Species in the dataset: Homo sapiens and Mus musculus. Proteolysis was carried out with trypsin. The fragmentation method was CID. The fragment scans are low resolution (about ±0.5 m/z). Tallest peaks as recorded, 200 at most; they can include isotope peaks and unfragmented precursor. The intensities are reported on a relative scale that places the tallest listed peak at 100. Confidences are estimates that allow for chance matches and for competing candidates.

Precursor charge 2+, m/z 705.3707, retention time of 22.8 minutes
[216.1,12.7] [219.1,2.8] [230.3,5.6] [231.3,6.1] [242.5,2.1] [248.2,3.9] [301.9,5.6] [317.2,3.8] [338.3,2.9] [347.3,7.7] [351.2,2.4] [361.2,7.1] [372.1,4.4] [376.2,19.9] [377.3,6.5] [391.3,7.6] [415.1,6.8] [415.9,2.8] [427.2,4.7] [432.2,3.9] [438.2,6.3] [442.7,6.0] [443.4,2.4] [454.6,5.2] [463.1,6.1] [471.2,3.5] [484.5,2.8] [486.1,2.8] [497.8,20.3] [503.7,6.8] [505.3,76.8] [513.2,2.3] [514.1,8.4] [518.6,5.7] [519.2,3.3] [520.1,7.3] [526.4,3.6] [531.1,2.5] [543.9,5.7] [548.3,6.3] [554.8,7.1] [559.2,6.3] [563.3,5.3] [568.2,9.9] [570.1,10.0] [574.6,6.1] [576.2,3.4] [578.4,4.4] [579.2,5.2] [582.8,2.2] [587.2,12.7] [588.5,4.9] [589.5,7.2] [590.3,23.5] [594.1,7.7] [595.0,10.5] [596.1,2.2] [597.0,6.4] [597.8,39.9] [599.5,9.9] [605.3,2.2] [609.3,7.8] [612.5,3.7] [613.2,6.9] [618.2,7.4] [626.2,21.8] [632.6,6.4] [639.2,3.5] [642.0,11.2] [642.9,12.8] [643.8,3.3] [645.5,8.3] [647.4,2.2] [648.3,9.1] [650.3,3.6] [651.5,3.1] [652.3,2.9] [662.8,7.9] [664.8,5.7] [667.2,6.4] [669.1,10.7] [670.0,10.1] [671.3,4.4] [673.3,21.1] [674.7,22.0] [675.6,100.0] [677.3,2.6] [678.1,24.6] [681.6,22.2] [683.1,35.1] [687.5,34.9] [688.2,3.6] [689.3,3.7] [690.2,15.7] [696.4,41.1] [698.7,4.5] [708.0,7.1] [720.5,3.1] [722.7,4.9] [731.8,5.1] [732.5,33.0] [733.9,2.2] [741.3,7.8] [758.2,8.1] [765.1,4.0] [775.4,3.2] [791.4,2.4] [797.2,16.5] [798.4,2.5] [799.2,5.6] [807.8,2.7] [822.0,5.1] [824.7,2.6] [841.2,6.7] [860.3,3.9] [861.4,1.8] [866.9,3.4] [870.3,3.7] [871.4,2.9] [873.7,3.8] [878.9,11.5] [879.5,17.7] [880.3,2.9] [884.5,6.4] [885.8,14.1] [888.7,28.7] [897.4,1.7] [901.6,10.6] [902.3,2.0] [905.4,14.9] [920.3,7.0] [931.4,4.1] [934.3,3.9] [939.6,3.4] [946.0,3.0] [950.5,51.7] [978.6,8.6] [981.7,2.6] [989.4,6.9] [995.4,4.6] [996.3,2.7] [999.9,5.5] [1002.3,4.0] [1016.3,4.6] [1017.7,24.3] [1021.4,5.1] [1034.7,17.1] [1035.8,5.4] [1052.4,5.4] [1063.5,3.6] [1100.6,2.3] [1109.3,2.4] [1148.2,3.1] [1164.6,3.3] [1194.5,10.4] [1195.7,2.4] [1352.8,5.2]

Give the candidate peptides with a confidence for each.
SQMLAM(+15.99)NIEK(+229.16), 99%

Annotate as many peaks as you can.
y1: 376.2
y2: 505.3
y4: 732.5
y5: 879.5
y6: 950.5
y8: 1194.5
y8^2: 597.8
b2: 216.1
b3: 347.3
b6: 678.1
b8: 905.4
b9: 1034.7
b5-H2O: 513.2
b5-NH3: 514.1
a4: 432.2
prec-H2O^2: 696.4
y1 isotope: 377.3
b9 isotope: 1035.8
y8 isotope: 1195.7

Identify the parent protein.
Eukaryotic translation initiation factor 3 subunit E (EIF3E, P60228, Homo sapiens), residues 415 to 424.

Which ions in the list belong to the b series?
b2, b3, b6, b8 and b9.

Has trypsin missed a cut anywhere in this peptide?
No, none.

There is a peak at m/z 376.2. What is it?
Peak at m/z 376.2, assigned y1: the last residue (K), charge 1+.